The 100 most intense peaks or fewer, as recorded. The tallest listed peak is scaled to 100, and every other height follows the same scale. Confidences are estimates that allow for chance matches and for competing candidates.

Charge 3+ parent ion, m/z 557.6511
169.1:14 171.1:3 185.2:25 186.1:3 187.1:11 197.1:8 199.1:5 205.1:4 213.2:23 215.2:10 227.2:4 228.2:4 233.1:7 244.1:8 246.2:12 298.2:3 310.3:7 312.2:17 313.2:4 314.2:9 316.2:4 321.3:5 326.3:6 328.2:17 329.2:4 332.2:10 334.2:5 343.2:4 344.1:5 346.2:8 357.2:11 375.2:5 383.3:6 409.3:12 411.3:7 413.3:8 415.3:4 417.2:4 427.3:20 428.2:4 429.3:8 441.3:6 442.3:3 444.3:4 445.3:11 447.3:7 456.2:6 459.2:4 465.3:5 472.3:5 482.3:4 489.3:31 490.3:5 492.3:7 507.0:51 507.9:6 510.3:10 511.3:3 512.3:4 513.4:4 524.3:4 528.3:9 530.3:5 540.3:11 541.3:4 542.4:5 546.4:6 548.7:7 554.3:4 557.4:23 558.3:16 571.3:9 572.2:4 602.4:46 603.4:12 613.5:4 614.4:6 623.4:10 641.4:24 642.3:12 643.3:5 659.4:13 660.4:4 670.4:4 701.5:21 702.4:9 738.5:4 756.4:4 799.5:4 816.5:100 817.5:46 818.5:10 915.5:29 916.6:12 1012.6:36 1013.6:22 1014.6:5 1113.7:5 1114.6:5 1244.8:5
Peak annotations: 246.2 y_2+ +VK, 375.2 y_3+ +E, 489.3 y_4+ +N, 602.4 y_5+ +I, 701.5 y_6+ +V, 816.5 y_7+ +D, 915.5 y_8+ +V, 1012.6 y_9+ +P, 507.0 y_9++, 1113.7 y_10+ +T, 1244.8 y_11+ +M, 213.2 b_2+ +VL, 326.3 b_3+ +L, 427.3 b_4+ +T, 659.4 b_6+ +MT, 756.4 b_7+ +P, 228.2 y_2-H2O+, 357.2 y_3-H2O+, 472.3 y_4-NH3+, 799.5 y_7-NH3+, 540.3 b_5-H2O+, 641.4 b_6-H2O+, 738.5 b_7-H2O+, 185.2 a_2+, 428.2 b_4+ isotope, 490.3 y_4+ isotope, 541.3 b_5-H2O+ isotope, 603.4 y_5+ isotope, 642.3 b_6-H2O+ isotope, 660.4 b_6+ isotope, 702.4 y_6+ isotope, 817.5 y_7+ isotope, 916.6 y_8+ isotope, 1013.6 y_9+ isotope
Sequence: VLLTMTPVDVINEVK - 0.99
Matched intensity: 58%
Bond coverage: 12 of 14
Residues the ladder does not order: V1-L2, V14-K15

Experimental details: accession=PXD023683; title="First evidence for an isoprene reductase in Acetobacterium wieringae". The sample: organism: enrichment culture (Acetobacterium wieringae and Comamonas sp.); material: cells; medium: H2/bicarbonate minimal medium; treatment: isoprene; time: 10 days. Proteins were subjected to digestion with trypsin. Peptides were fragmented with HCD and the spectra were recorded on Orbitrap Fusion Lumos. Fragment m/z values are accurate only to about 0.5.